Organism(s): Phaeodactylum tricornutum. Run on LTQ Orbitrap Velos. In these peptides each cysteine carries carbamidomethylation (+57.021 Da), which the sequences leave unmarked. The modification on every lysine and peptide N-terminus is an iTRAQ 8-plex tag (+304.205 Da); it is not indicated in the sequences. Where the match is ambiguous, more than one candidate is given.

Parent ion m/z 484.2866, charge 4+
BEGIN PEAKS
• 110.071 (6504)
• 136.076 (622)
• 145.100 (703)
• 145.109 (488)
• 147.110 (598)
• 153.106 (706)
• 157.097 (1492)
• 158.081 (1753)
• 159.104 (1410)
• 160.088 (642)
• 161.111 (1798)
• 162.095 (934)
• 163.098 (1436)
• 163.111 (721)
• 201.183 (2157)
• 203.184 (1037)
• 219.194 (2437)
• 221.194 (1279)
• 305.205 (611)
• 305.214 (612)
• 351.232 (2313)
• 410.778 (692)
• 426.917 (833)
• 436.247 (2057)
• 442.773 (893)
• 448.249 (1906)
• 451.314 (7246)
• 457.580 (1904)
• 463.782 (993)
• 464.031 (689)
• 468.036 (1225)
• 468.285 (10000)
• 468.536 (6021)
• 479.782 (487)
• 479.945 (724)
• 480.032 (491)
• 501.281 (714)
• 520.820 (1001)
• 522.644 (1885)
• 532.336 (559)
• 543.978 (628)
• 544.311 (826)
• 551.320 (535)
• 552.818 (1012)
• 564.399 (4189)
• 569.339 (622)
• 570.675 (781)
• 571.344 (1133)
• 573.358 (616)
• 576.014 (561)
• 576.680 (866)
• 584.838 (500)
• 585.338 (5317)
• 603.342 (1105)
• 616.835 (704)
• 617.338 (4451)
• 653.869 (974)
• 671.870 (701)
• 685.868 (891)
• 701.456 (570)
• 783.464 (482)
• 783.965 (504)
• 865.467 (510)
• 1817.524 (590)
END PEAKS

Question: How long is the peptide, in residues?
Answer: Number of residues: 8.

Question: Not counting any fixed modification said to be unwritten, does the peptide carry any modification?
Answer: Yes. Modification list: oxidation on M1.

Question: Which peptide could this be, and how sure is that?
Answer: {"M[Oxidation]KYGEHLK": "99%"}

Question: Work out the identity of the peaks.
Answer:
* 110.07 = H immonium
* 136.08 = Y immonium
* 305.21 = tag ion
* 351.23 = y3++
* 442.77 = b2++
* 451.31 = y1
* 457.58 = b6+++
* 468.29 = precursor-CH4SO++++
* 468.54 = precursor-CH4SO++++ isotope
* 479.78 = precursor-H2O++++
* 480.03 = precursor-NH3++++
* 552.82 = b4++
* 564.40 = y2
* 617.34 = b5++
* 685.87 = b6++
* 701.46 = y3

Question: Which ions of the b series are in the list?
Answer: b2, b4, b5 and b6.